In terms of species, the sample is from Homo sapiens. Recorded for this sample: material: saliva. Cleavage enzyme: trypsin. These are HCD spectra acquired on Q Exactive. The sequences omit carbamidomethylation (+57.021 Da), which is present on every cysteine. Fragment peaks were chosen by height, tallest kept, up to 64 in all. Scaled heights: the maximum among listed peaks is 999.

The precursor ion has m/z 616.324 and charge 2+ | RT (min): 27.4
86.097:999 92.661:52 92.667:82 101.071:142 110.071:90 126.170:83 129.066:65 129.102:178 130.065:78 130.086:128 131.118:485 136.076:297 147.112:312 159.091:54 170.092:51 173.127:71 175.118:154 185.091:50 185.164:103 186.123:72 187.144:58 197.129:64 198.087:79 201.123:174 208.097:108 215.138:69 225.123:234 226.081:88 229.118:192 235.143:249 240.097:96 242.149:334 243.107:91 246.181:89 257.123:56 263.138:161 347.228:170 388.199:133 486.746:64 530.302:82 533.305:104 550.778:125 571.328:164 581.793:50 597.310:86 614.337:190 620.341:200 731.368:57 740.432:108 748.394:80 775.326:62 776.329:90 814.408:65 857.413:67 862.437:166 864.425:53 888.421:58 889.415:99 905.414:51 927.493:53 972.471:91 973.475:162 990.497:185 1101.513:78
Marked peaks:
mz,ion
86.097,immonium L/I
101.071,immonium Q
129.102,y1-H2O
130.086,y1-NH3
147.112,y1
159.091,immonium W
173.127,int TV-CO
201.123,int TV
225.123,b2-NH3
242.149,b2
243.107,int QN
246.181,y2
257.123,int QQ
347.228,y3
486.746,y8-H2O++
533.305,y4
550.778,y9-H2O++
620.341,y5
731.368,y6-NH3
748.394,y6
862.437,y7
973.475,y8-NH3
990.497,y8
Candidate: LQQNQSWTVK, probability 99%
Molecular formula: C54H86N16O17
Intensity explained: 49%
Bonds covered: 8 of 9
Order not fixed by the main ion series: L1-Q2